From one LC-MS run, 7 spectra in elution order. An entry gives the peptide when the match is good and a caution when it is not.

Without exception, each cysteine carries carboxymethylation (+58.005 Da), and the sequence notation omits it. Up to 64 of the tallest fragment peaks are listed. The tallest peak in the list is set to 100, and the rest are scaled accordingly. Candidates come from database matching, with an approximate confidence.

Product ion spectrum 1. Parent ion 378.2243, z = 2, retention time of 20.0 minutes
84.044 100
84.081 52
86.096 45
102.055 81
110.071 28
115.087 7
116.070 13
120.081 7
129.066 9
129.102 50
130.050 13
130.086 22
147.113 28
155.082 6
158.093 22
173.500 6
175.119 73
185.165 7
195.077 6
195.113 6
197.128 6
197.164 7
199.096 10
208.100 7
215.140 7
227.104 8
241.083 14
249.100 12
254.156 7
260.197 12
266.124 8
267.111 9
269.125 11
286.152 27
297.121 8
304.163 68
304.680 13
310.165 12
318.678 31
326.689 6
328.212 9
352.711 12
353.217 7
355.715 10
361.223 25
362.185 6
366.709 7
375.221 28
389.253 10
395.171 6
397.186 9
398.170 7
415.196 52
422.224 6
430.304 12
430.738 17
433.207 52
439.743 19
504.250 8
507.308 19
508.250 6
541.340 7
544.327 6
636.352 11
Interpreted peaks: no assignments
Peptide matches: unidentified

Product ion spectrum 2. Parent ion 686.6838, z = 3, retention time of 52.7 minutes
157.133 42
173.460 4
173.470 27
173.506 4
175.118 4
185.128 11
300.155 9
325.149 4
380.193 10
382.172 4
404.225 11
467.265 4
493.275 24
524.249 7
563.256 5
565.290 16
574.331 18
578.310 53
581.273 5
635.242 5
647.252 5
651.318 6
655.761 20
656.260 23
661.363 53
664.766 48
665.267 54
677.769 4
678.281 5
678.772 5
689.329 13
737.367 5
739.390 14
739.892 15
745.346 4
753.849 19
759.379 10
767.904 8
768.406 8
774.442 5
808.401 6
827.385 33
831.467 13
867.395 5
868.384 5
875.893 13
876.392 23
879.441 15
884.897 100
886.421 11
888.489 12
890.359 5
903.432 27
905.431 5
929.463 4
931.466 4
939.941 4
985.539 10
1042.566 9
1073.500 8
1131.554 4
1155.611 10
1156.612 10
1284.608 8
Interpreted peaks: no assignments
Peptide matches: unknown

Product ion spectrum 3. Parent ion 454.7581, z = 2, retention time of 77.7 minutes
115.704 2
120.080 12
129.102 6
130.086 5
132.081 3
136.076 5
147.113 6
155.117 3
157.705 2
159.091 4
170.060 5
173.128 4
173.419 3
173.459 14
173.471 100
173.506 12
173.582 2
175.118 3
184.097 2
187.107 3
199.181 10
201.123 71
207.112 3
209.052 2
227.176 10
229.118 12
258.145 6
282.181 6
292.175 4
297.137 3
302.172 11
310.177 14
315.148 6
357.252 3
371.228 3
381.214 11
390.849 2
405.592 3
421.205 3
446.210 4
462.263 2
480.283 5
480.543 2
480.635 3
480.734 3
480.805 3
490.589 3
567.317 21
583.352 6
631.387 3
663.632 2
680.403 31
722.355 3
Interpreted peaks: no assignments
Peptide matches: no confident match

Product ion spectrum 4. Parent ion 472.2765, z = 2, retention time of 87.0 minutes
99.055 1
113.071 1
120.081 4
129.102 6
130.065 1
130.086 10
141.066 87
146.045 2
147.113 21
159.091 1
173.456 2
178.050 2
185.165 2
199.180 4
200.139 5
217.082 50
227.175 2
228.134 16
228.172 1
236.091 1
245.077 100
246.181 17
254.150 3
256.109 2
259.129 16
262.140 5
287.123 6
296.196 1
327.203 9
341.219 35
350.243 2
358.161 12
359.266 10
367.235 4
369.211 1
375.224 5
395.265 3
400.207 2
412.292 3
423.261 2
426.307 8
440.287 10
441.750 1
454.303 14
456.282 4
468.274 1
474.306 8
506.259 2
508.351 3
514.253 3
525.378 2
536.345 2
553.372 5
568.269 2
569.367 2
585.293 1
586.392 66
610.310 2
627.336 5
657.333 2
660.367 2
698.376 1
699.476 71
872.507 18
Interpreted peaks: 147.113: y1 +K, 246.181: y2 +V, 359.266: y3 +L, 872.507: y8, 369.211: b4, 585.293: b6 +TD, 698.376: b7 +L, 129.102: y1-H2O, 130.086: y1-NH3, 228.172: y2-H2O, 456.282: y4-H2O, 228.134: a3, 341.219: a4
Peptide matches:
#1 APSLTDLVK: 65%

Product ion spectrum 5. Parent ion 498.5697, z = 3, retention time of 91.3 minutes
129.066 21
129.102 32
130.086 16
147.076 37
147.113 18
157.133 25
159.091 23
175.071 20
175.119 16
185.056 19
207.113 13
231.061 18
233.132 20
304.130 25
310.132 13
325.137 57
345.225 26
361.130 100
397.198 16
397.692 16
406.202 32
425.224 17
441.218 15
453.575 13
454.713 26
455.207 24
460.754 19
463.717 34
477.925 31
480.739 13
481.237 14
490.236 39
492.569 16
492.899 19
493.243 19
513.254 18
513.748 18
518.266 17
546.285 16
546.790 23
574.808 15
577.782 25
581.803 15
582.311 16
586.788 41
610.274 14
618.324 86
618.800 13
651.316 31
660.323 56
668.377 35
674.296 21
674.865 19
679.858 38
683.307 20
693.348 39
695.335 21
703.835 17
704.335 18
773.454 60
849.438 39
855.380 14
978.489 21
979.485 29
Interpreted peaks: no assignments
Peptide matches: none found

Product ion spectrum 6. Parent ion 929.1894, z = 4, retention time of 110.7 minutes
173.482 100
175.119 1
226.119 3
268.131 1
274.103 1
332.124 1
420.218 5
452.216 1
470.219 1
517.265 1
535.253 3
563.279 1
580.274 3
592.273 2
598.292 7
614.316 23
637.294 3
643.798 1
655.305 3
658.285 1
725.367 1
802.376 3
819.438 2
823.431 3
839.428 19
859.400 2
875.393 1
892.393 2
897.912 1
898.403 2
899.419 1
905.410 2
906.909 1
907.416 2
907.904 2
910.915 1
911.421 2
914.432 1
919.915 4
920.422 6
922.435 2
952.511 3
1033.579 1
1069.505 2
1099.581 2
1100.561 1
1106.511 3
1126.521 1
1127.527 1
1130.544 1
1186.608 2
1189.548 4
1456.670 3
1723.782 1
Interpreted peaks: no assignments
Peptide matches: no reliable match

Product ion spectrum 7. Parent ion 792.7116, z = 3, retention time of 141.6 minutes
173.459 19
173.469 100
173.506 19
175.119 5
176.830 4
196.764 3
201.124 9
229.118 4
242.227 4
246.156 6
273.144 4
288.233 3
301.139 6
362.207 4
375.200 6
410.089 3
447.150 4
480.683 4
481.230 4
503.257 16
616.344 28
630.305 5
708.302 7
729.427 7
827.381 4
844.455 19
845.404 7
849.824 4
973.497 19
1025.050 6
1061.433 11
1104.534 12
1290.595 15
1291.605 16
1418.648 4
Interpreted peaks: no assignments
Peptide matches: no peptide assigned

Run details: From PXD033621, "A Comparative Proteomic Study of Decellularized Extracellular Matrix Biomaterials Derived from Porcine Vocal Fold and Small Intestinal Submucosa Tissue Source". The sample comes from Sus scrofa. The sample: material: vocal fold; treatment: decellularized. The digesting enzyme was trypsin. What were the spectra measured on? Orbitrap Fusion.